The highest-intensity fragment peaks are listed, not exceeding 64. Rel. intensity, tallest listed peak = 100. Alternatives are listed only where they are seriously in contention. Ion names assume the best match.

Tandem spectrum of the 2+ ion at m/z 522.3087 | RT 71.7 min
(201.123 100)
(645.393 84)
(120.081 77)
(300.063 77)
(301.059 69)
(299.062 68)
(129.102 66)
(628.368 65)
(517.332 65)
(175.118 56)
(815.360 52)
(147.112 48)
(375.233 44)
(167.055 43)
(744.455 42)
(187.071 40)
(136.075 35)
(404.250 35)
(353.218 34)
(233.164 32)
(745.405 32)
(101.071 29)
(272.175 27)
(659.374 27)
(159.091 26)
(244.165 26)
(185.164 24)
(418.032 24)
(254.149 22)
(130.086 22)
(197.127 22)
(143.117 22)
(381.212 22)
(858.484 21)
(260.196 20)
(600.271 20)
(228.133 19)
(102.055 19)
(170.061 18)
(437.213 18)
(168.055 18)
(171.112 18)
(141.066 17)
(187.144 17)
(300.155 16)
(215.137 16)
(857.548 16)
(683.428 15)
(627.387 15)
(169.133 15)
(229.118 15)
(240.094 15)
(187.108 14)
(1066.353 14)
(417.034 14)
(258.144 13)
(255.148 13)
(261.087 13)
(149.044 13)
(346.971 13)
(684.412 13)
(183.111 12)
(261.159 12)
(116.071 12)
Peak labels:
101.071 imm. Q
102.055 a1
129.102 y1-18
130.086 y1-17
147.112 y1
187.071 b2
258.144 int(LGS)
260.196 y2
300.155 b3
381.212 b4-18
404.250 y4
517.332 y5
627.387 y6-18
628.368 y6-17
645.393 y6
744.455 y7
857.548 y8
Call: EGLVQLGSLK (very high)
PTMs: none
Explained intensity: 32%
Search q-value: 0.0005

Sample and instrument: Sample origin: Marchantia polymorpha. Experimental condition: run type: fraction series; material: thallus with rhizoids; pooled conditions: Tak-1, Tak-2, Mpfer-1, Mpmri-1; extract: strong cation exchange fractionation; fraction: SCX fraction 6. Digested with trypsin. Instrument and fragmentation method: Q Exactive Plus, HCD.